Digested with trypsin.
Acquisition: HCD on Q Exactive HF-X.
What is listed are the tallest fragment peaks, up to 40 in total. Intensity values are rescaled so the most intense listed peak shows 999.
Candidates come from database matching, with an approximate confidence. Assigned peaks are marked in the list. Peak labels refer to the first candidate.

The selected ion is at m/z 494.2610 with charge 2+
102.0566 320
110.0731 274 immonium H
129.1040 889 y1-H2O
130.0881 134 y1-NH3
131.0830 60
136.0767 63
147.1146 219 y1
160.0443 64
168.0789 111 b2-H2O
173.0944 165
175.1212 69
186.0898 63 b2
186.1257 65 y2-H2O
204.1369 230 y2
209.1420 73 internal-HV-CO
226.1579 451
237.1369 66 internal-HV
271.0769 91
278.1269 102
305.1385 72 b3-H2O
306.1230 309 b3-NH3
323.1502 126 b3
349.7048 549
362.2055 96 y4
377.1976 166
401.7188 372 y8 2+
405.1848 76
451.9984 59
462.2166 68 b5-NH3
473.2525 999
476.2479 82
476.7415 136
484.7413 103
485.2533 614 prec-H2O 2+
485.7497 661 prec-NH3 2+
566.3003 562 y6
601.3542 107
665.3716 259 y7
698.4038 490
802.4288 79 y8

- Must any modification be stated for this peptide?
  Nope.

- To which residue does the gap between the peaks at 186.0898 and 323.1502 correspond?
  gap=137.0604; residue=histidine (H); residue mass=137.0589

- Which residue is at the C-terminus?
  The residue is lysine (K).

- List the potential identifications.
  QGHVGFGTGK [99%]

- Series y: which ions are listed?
  y1, y2, y4, y6, y7 and y8.

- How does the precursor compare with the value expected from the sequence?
  The calculated value is m/z 494.2540, and the resulting error is +14.2 ppm.